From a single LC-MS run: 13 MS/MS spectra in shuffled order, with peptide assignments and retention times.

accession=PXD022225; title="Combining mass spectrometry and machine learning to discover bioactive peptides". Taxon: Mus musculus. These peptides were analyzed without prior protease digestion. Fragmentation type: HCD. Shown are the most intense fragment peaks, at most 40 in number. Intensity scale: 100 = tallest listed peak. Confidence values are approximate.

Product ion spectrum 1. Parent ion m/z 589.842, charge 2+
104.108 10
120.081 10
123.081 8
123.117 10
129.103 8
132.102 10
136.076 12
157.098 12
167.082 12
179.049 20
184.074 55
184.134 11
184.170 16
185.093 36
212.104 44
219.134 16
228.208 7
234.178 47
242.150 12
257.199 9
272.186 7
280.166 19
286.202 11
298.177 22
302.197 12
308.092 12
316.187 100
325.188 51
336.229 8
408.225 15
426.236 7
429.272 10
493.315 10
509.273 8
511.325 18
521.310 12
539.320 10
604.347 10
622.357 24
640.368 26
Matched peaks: 132.102 is y1 | 219.134 is y2 | 242.150 is b3 | 298.177 is y3-H2O | 316.187 is y3 | 325.188 is internal LPN | 408.225 is b5-H2O | 426.236 is b5 | 429.272 is y4 | 509.273 is internal PSLPN | 511.325 is a6 | 521.310 is b6-H2O | 539.320 is b6 | 622.357 is y6-H2O | 640.368 is y6
Match: AGLPSLPNLPSL
Confidence: firm, 99%
RT: 105.0 min

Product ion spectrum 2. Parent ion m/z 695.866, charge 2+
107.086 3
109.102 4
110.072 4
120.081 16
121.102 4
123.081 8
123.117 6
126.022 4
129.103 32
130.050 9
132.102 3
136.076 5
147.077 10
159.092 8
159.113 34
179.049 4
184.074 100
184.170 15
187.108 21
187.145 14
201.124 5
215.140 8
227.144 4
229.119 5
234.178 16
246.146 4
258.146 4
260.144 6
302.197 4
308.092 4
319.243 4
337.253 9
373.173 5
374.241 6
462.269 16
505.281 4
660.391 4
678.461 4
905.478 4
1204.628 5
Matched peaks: 132.102 is y1 | 159.113 is a2 | 187.108 is b2 | 229.119 is y2-NH3 | 246.146 is y2 | 258.146 is b3 | 373.173 is b4 | 374.241 is y3 | 505.281 is y4 | 905.478 is y8 | 1204.628 is y11
Match: SVADLAESIMKNL
Confidence: firm, 99%
RT: 120.9 min

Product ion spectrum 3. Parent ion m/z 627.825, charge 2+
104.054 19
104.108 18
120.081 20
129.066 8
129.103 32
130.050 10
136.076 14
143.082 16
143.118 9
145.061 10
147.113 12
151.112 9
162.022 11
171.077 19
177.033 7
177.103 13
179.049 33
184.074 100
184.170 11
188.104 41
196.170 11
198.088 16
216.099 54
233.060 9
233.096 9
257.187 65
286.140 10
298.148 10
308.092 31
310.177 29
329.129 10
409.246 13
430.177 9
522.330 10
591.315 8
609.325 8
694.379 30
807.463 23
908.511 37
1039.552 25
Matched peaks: 104.054 is imm. M | 129.103 is y1-H2O | 136.076 is imm. Y | 147.113 is y1 | 188.104 is a2 | 198.088 is b2-H2O | 216.099 is b2 | 233.096 is internal TM | 286.140 is internal LGD | 310.177 is y2 | 329.129 is b3-H2O | 409.246 is y3 | 430.177 is b4-H2O | 522.330 is y4 | 694.379 is y6 | 807.463 is y7 | 908.511 is y8 | 1039.552 is y9
Match: NTMTLGDIVYK
Confidence: firm, 99%
RT: 79.8 min

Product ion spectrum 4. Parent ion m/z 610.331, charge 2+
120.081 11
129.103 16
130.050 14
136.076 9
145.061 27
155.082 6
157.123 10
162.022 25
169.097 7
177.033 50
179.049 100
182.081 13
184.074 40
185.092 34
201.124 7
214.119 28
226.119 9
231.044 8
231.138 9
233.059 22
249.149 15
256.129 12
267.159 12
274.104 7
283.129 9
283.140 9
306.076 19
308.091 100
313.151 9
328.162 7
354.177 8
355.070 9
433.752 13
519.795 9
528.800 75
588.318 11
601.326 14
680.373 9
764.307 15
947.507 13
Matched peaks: 136.076 is imm. Y | 182.081 is y1 | 185.092 is b2 | 256.129 is b3 | 283.129 is y2 | 313.151 is b4 | 433.752 is b9^2 | 519.795 is b11^2 | 601.326 is precursor-H2O^2 | 680.373 is y6 | 947.507 is y9-NH3
Match: (+42.01)-AAAGARGLRATY
Confidence: firm, 99%
RT: 34.1 min

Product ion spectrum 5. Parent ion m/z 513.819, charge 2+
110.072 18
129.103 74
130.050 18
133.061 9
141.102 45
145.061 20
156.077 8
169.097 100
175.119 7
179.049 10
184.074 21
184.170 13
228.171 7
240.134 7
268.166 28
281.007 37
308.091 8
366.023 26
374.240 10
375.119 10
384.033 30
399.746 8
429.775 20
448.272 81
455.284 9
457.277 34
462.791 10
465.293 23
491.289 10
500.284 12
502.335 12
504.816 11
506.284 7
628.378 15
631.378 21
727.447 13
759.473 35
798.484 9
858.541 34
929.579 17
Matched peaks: 141.102 is a2 | 169.097 is b2 | 228.171 is internal VK | 268.166 is b3 | 374.240 is y4 | 429.775 is y8^2 | 448.272 is b9^2 | 465.293 is y9^2 | 502.335 is y5 | 504.816 is precursor-H2O^2 | 631.378 is y6 | 759.473 is y7 | 858.541 is y8 | 929.579 is y9
Match: PAVKEKGGKL
Confidence: firm, 99%
RT: 6.9 min

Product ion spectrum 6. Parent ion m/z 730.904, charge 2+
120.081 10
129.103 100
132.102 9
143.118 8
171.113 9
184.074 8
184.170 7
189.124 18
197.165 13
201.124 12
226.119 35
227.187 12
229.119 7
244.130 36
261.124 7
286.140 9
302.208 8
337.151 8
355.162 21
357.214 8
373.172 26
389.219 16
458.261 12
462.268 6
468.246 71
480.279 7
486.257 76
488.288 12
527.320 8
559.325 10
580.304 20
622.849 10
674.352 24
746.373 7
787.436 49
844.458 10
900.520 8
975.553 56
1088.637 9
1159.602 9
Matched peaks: 132.102 is y1 | 171.113 is y2-H2O | 189.124 is y2 | 201.124 is internal DI-CO | 229.119 is internal DI | 244.130 is internal DK | 261.124 is internal PY | 286.140 is internal VAD | 302.208 is y3 | 355.162 is b3-H2O | 357.214 is internal DKL | 373.172 is b3 | 389.219 is internal PYK | 458.261 is a4 | 462.268 is internal YKVA | 468.246 is b4-H2O | 486.257 is b4 | 488.288 is internal PYKV | 559.325 is internal PYKVA | 580.304 is b10^2 | 674.352 is internal PYKVAD | 746.373 is b6 | 975.553 is y9 | 1088.637 is y10 | 1159.602 is b10
Match: (+42.01)-SDKLPYKVADIGL
Confidence: firm, 99%
RT: 95.1 min

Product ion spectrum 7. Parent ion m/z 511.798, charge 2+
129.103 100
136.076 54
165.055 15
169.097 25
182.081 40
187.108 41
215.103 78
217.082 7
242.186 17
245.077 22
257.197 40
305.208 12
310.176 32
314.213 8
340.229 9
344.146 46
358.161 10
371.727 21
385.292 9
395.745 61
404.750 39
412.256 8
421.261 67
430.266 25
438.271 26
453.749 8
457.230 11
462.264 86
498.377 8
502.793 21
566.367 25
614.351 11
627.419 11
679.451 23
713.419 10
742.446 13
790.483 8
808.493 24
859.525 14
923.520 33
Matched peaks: 136.076 is imm. Y | 182.081 is y1 | 187.108 is a2 | 215.103 is b2 | 217.082 is internal DE-CO | 242.186 is internal LK | 245.077 is internal DE | 257.197 is internal KK | 310.176 is y2 | 340.229 is y5^2 | 344.146 is b3 | 358.161 is internal DEL | 385.292 is internal KKK | 395.745 is y6-H2O^2 | 404.750 is y6^2 | 412.256 is b7-H2O^2 | 421.261 is b7^2 | 438.271 is y3 | 453.749 is y7-NH3^2 | 457.230 is b4 | 462.264 is y7^2 | 498.377 is internal LKKK | 502.793 is precursor-H2O^2 | 566.367 is y4 | 679.451 is y5 | 713.419 is b6 | 790.483 is y6-H2O | 808.493 is y6 | 923.520 is y7
Match: VDELKKKY
Confidence: firm, 99%
RT: 9.0 min

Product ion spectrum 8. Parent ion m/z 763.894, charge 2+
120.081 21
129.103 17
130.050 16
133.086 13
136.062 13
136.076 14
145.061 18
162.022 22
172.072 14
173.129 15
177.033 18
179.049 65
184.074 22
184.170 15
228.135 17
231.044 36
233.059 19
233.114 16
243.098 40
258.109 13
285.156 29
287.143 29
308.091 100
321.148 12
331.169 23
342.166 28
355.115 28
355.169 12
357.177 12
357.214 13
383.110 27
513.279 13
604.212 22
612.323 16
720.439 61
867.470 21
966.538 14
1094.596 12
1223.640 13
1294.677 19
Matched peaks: 233.114 is y2 | 243.098 is b2 | 342.166 is b3 | 612.323 is b10^2 | 867.470 is b7 | 966.538 is b8 | 1094.596 is b9 | 1223.640 is b10 | 1294.677 is b11
Match: (+42.01)-AEVQQLRVQEAVD
Confidence: firm, 99%
RT: 57.7 min

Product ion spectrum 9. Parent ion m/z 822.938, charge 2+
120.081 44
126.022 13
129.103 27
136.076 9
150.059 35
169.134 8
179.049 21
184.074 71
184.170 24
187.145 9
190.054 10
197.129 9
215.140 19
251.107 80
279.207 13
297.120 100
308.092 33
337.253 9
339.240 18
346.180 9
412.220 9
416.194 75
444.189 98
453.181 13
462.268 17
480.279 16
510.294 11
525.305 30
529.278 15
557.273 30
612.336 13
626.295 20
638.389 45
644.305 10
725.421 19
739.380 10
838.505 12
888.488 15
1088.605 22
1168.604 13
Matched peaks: 120.081 is imm. F | 150.059 is y1 | 187.145 is internal LT-CO | 197.129 is internal LT-H2O | 215.140 is internal LT | 251.107 is y2 | 297.120 is b3 | 346.180 is y3-H2O | 412.220 is internal KGPE | 416.194 is a4 | 444.189 is b4 | 529.278 is a5 | 557.273 is b5 | 626.295 is b6-H2O | 644.305 is b6 | 739.380 is b7-H2O | 888.488 is y8 | 1088.605 is y10 | 1168.604 is b11
Match: (-17.03)-QANFISIKGPELLTM
Confidence: firm, 99%
RT: 109.2 min

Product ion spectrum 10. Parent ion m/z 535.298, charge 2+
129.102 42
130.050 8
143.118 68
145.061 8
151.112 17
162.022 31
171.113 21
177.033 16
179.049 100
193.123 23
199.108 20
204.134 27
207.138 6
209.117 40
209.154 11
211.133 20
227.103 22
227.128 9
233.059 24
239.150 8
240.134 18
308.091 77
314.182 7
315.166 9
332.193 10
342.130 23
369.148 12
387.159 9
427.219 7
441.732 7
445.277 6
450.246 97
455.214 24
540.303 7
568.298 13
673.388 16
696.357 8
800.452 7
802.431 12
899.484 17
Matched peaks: 143.118 is a2 | 171.113 is b2 | 204.134 is y2 | 314.182 is y3-H2O | 315.166 is y3-NH3 | 332.193 is y3 | 342.130 is internal PED | 441.732 is y8-NH3^2 | 445.277 is y4 | 450.246 is y8^2 | 455.214 is internal LPED | 568.298 is internal PEDLI | 673.388 is y6 | 696.357 is internal PEDLIQ | 802.431 is y7 | 899.484 is y8
Match: GLPEDLIQKG
Confidence: firm, 99%
RT: 53.5 min

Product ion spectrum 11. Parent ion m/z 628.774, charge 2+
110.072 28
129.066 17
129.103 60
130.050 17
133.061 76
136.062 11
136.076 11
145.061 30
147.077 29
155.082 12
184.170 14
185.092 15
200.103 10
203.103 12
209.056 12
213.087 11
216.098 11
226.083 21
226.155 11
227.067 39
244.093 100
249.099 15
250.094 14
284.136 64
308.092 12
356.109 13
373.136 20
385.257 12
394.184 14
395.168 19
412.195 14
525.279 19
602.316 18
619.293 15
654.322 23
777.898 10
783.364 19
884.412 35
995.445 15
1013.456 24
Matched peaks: 110.072 is imm. H | 129.066 is y1-H2O | 130.050 is y1-NH3 | 147.077 is y1 | 216.098 is a2 | 226.083 is b2-H2O | 227.067 is b2-NH3 | 244.093 is b2 | 284.136 is y2 | 356.109 is b3-NH3 | 373.136 is b3 | 394.184 is y3-H2O | 395.168 is y3-NH3 | 412.195 is y3 | 525.279 is y4 | 654.322 is y5 | 783.364 is y6 | 884.412 is y7 | 995.445 is y8-H2O | 1013.456 is y8
Match: DQETEEIQHQ
Confidence: firm, 99%
RT: 12.4 min

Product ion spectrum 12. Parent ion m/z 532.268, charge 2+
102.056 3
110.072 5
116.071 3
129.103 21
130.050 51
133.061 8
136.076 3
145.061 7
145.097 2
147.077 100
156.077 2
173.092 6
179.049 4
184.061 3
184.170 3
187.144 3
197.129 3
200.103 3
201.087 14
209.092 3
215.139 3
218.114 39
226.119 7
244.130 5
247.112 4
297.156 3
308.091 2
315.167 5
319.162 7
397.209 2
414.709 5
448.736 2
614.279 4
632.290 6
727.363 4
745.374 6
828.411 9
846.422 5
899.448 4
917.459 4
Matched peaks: 102.056 is imm. E | 130.050 is y1-NH3 | 145.097 is internal TA-CO | 147.077 is y1 | 173.092 is internal TA | 187.144 is internal TL-CO | 197.129 is internal TL-H2O | 200.103 is y2-H2O | 201.087 is y2-NH3 | 215.139 is internal TL | 218.114 is y2 | 226.119 is b2-H2O | 244.130 is b2 | 297.156 is b3-H2O | 315.167 is b3 | 319.162 is y3 | 414.709 is b8-H2O^2 | 614.279 is b6-H2O | 632.290 is b6 | 727.363 is b7-H2O | 745.374 is b7 | 828.411 is b8-H2O | 846.422 is b8 | 899.448 is b9-H2O | 917.459 is b9
Match: DKASETLTAQ
Confidence: firm, 98%
RT: 12.5 min

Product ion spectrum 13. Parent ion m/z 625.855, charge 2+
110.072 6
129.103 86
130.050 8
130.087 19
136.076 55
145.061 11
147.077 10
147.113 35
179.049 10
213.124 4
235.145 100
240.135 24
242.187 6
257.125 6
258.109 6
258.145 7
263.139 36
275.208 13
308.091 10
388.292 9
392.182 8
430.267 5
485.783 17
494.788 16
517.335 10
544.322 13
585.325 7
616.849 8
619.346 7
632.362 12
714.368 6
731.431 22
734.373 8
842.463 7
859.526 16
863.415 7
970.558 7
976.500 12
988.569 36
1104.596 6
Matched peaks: 129.103 is y1-H2O | 130.087 is y1-NH3 | 136.076 is imm. Y | 147.113 is y1 | 235.145 is a2 | 240.135 is internal EK-H2O | 242.187 is internal LK | 258.145 is internal EK | 263.139 is b2 | 275.208 is y2 | 388.292 is y3 | 392.182 is b3 | 430.267 is y7^2 | 485.783 is y8-H2O^2 | 494.788 is y8^2 | 517.335 is y4 | 544.322 is y9^2 | 616.849 is precursor-H2O^2 | 619.346 is b5 | 632.362 is y5 | 731.431 is y6 | 734.373 is b6 | 859.526 is y7 | 863.415 is b7 | 970.558 is y8-H2O | 976.500 is b8 | 988.569 is y8 | 1104.596 is b9
Match: YVEKVDELKK
Confidence: firm, 99%
RT: 14.0 min